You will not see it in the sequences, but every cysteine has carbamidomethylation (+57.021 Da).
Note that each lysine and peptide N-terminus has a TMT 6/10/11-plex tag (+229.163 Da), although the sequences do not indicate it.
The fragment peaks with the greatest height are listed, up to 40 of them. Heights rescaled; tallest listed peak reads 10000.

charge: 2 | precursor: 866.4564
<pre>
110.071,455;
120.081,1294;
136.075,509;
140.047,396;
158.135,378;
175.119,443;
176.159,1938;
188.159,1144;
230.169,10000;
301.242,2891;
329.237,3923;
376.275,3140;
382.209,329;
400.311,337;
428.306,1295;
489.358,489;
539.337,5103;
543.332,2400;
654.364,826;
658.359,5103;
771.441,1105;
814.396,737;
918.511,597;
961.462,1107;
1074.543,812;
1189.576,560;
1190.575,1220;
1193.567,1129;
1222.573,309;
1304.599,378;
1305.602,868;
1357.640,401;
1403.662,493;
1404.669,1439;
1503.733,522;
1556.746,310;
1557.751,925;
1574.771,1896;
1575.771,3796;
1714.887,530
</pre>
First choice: VVDDIFCDYK
Probability: 0.99
Could also be: none in contention
Modified residues: only the fixed ones | Theoretical neutral mass: 1730.8955 Da | Precursor mass error: +1.6 ppm | Explained intensity: 71% | Protein match: PLAC domain-containing protein (NEMVEDRAFT_v1g99266, A7RZX8) | Residues: 279-288 | Precursor neutral mass: 1730.898 Da | Stretches of unproven order: none
Explained peaks: y1 = 376.28 | y2 = 539.34 | y3 = 654.36 | y4 = 814.40 | y5 = 961.46 | y6 = 1074.54 | y7 = 1189.58 | y8 = 1304.60 | y9 = 1403.66 | b1 = 329.24 | b2 = 428.31 | b3 = 543.33 | b4 = 658.36 | b5 = 771.44 | b6 = 918.51 | b8 = 1193.57 | a1 = 301.24 | a2 = 400.31 | imm. F = 120.08 | imm. Y = 136.08 | whole tag = 230.17

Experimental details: Sample source (organism): Nematostella vectensis. The sample: material: decellularized mesoglea (extracellular matrix). Digested with trypsin. Analysis was carried out on Q Exactive.